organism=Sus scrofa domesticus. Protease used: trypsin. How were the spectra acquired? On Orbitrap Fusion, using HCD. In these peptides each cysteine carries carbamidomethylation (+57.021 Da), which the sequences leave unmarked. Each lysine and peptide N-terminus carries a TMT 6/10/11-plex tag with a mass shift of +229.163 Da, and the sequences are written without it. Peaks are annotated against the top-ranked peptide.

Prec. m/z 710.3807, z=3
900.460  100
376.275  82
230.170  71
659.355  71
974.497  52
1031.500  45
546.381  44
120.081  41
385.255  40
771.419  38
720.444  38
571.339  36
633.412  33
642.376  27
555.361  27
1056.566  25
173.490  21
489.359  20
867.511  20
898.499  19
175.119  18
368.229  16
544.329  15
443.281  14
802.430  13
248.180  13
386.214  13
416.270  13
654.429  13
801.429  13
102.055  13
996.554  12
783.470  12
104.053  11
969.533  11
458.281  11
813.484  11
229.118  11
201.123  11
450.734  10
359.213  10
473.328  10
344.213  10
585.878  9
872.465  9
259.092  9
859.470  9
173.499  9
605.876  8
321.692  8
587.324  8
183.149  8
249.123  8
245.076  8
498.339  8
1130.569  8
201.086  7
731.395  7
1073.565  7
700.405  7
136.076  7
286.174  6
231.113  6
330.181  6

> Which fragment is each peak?
175.119 y1 +R | 385.255 y3 +PL | 498.339 y4 +I | 555.361 y5 +G | 654.429 y6 +V | 783.470 y7 +E | 898.499 y8 +D | 969.533 y9 +A | 1056.566 y10 +S | 416.270 b2 +SV | 544.329 b3 +Q | 659.355 b4 +D | 859.470 b6 +LS | 974.497 b7 +D | 1073.565 b8 +V | 368.229 y3-NH3 | 102.055 imm E | 230.170 cleaved tag

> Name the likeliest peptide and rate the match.
SVQDLSDVSADEVGIPLR, high, 99%
Another precursor seems to contribute: NVQAEEMVEFSSGLK, 3+, precursor 709.38. Ions: 376.275 y1 | 443.281 b2 | 489.359 y2 | 546.381 y3 | 571.339 b3 | 633.412 y4 | 642.376 b4 | 720.444 y5 | 771.419 b5 | 867.511 y6 | 900.460 b6 | 996.554 y7 | 1031.500 b7 | 1130.569 b8